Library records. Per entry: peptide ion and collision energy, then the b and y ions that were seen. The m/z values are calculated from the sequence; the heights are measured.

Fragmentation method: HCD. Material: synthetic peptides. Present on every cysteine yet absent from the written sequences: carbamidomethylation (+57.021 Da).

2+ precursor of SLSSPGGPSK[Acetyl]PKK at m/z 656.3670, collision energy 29
{147.113, 40} y_1
{201.123, 400} b_2
{288.155, 120} b_3
{372.261, 240} y_3
{375.187, 30} b_4
{420.751, 20} y_8(2+)
{469.277, 999} y_9(2+)
{512.793, 350} y_10(2+)
{542.366, 20} y_4
{556.309, 360} y_11(2+)
{612.851, 50} y_12(2+)
{726.451, 110} y_6
{783.472, 90} y_7
{840.494, 180} y_8
{937.547, 929} y_9
{940.473, 60} b_10
{1024.579, 140} y_10
{1111.611, 330} y_11

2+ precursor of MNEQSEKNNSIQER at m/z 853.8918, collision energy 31
{175.119, 400} y_1
{246.091, 500} b_2
{304.162, 180} y_2
{375.133, 400} b_3
{432.220, 420} y_3
{503.192, 130} b_4
{545.304, 100} y_4
{590.224, 90} b_5
{632.336, 220} y_5
{666.829, 330} y_11(2+)
{731.350, 450} y_12(2+)
{746.379, 340} y_6
{788.372, 390} y_13(2+)
{860.422, 949} y_7
{988.517, 559} y_8
{1117.560, 470} y_9
{1204.592, 999} y_10
{1275.563, 120} b_11
{1332.650, 280} y_11
{1461.693, 150} y_12

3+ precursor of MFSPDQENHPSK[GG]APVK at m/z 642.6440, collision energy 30
{147.113, 130} y_1
{279.116, 320} b_2
{343.234, 210} y_3
{366.148, 160} b_3
{414.271, 50} y_4
{420.751, 60} y_7(2+)
{546.301, 40} y_9(2+)
{610.823, 60} y_10(2+)
{674.852, 130} y_11(2+)
{732.365, 210} y_12(2+)
{780.892, 899} y_13(2+)
{824.408, 999} y_14(2+)
{840.494, 370} y_7
{897.942, 300} y_15(2+)
{977.553, 80} y_8

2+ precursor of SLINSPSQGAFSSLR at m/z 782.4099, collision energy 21
{175.119, 29} y_1
{201.123, 257} b_2
{314.207, 200} b_3
{375.235, 57} y_3
{428.250, 114} b_4
{462.267, 114} y_4
{515.282, 314} b_5
{525.272, 171} y_10(2+)
{568.788, 114} y_11(2+)
{609.336, 114} y_5
{625.810, 314} y_12(2+)
{682.352, 571} y_13(2+)
{737.394, 200} y_7
{827.426, 29} b_8
{865.453, 57} y_8
{952.485, 57} y_9
{955.484, 29} b_10
{1049.537, 999} y_10
{1136.569, 400} y_11
{1250.612, 428} y_12
{1363.696, 57} y_13

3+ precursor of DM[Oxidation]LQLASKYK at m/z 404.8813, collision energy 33
{147.113, 420} y_1
{219.639, 20} y_3(2+)
{263.070, 849} b_2
{263.155, 300} y_4(2+)
{298.674, 170} y_5(2+)
{310.176, 889} y_2
{376.154, 290} b_3
{419.245, 130} y_7(2+)
{438.271, 250} y_3
{475.787, 120} y_8(2+)
{504.212, 210} b_4
{525.303, 999} y_4
{596.340, 619} y_5
{617.296, 60} b_5
{709.424, 470} y_6
{837.483, 60} y_7

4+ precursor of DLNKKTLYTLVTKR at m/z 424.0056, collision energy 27
{175.119, 140} y_1
{202.634, 130} y_3(2+)
{229.118, 180} b_2
{252.169, 130} y_4(2+)
{294.180, 10} y_7(3+)
{300.179, 20} b_5(2+)
{303.214, 140} y_2
{308.711, 90} y_5(2+)
{331.875, 40} y_8(3+)
{343.161, 40} b_3
{350.703, 60} b_6(2+)
{359.235, 150} y_6(2+)
{365.557, 30} y_9(3+)
{404.262, 999} y_3
{407.245, 40} b_7(2+)
{408.255, 40} y_10(3+)
{440.766, 509} y_7(2+)
{450.954, 50} y_11(3+)
{464.270, 20} b_12(3+)
{471.256, 20} b_4
{488.968, 669} y_12(3+)
{497.308, 260} y_8(2+)
{503.330, 529} y_4
{526.663, 70} y_13(3+)
{539.301, 110} b_9(2+)
{547.832, 130} y_9(2+)
{595.843, 130} b_10(2+)
{599.351, 90} b_5
{611.880, 90} y_10(2+)
{616.414, 190} y_5
{645.377, 20} b_11(2+)
{675.927, 20} y_11(2+)
{700.399, 10} b_6
{717.462, 150} y_6
{813.483, 10} b_7
{880.525, 60} y_7
{976.546, 20} b_8

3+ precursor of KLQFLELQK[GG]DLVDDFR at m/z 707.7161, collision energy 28
{175.119, 150} y_1
{242.186, 80} b_2
{322.187, 999} y_2
{370.245, 150} b_3
{380.224, 40} b_6(2+)
{436.766, 20} b_7(2+)
{437.214, 150} y_3
{500.795, 20} b_8(2+)
{517.313, 120} b_4
{552.241, 599} y_4
{561.283, 390} y_8(2+)
{621.864, 300} b_9(2+)
{625.312, 190} y_9(2+)
{630.397, 250} b_5
{651.310, 849} y_5
{679.377, 340} b_10(2+)
{681.854, 280} y_10(2+)
{735.919, 180} b_11(2+)
{746.376, 110} y_11(2+)
{759.440, 589} b_6
{764.394, 579} y_6
{785.454, 120} b_12(2+)
{802.918, 90} y_12(2+)
{842.967, 60} b_13(2+)
{872.524, 390} b_7
{876.452, 140} y_13(2+)
{879.421, 909} y_7
{900.481, 280} b_14(2+)
{940.481, 160} y_14(2+)
{997.023, 120} y_15(2+)
{1000.583, 400} b_8
{1121.559, 280} y_8
{1242.720, 20} b_9
{1249.617, 50} y_9
{1491.744, 20} y_11

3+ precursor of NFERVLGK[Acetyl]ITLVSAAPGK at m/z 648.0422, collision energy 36
{147.113, 90} y_1
{204.134, 120} y_2
{262.119, 30} b_2
{301.187, 999} y_3
{372.224, 150} y_4
{443.261, 50} y_5
{493.775, 90} b_8(2+)
{530.293, 260} y_6
{547.262, 60} b_4
{600.840, 120} b_10(2+)
{629.362, 290} y_7
{646.331, 70} b_5
{742.446, 100} y_8
{759.415, 180} b_6
{816.436, 190} b_7
{843.493, 180} y_9
{986.542, 450} b_8
{1099.626, 100} b_9
{1200.674, 50} b_10

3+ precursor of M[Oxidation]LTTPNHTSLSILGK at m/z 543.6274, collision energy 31
{147.113, 220} y_1
{204.134, 509} y_2
{261.127, 330} b_2
{317.218, 290} y_3
{362.174, 70} b_3
{406.192, 20} b_7(2+)
{430.302, 50} y_4
{478.282, 150} y_9(2+)
{517.334, 120} y_5
{535.304, 90} y_10(2+)
{583.830, 999} y_11(2+)
{630.419, 80} y_6
{634.354, 350} y_12(2+)
{684.878, 360} y_13(2+)
{717.451, 370} y_7
{741.420, 120} y_14(2+)
{818.498, 330} y_8
{955.557, 110} y_9
{1069.600, 20} y_10
{1166.653, 120} y_11